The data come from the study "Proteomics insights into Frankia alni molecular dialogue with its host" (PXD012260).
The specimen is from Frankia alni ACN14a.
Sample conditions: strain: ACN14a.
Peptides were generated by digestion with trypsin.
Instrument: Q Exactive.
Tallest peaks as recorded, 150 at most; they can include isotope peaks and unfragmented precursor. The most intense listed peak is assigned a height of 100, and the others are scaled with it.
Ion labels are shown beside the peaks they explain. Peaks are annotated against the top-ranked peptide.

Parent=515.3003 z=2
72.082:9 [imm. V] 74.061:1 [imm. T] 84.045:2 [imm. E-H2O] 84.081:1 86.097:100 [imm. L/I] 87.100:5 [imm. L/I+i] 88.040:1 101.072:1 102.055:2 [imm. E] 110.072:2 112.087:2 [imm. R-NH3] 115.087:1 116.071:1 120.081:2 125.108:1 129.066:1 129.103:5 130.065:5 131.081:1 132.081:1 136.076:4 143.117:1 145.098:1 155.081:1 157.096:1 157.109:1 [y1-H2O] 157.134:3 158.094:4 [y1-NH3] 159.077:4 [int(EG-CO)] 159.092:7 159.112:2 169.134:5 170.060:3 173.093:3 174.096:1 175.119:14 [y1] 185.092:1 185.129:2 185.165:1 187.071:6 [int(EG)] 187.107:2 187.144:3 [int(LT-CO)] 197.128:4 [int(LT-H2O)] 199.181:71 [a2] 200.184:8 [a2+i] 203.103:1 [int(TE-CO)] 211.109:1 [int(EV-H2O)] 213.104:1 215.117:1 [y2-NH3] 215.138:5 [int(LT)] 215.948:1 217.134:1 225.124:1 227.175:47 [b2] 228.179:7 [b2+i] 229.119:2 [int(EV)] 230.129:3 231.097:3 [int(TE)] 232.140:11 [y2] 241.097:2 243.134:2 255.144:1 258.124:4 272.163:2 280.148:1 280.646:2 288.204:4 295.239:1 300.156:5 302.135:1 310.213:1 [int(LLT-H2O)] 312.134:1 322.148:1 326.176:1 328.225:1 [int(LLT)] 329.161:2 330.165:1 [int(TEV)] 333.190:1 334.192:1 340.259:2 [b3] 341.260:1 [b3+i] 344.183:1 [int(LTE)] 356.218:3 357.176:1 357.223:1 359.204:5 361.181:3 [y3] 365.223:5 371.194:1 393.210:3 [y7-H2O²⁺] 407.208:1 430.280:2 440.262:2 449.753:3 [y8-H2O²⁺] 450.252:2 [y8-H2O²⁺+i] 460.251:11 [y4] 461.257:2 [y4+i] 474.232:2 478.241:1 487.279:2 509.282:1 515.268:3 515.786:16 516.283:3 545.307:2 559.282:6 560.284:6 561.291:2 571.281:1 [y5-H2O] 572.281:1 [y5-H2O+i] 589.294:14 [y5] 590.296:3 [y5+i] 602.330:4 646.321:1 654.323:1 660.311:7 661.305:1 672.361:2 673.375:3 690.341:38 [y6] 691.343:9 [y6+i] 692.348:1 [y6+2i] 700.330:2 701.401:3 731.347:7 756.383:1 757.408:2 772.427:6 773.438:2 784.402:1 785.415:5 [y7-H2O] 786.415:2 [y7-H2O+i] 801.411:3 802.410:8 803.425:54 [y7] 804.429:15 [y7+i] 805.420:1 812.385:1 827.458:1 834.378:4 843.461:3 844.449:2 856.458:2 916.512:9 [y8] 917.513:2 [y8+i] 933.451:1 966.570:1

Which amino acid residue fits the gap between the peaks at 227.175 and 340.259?
Here the gap is 113.084, a match for leucine or isoleucine (L/I) with its residue mass of 113.084.

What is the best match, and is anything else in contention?
- ILLTEVEGR | 99%
Likely co-fragmented peptide: WAAVGDALAR, charge 2, m/z 515.28; its peaks: b2 258.124, b3 329.161, y4 430.280, y5 545.307, y6 602.330, y8 772.427, b8 784.402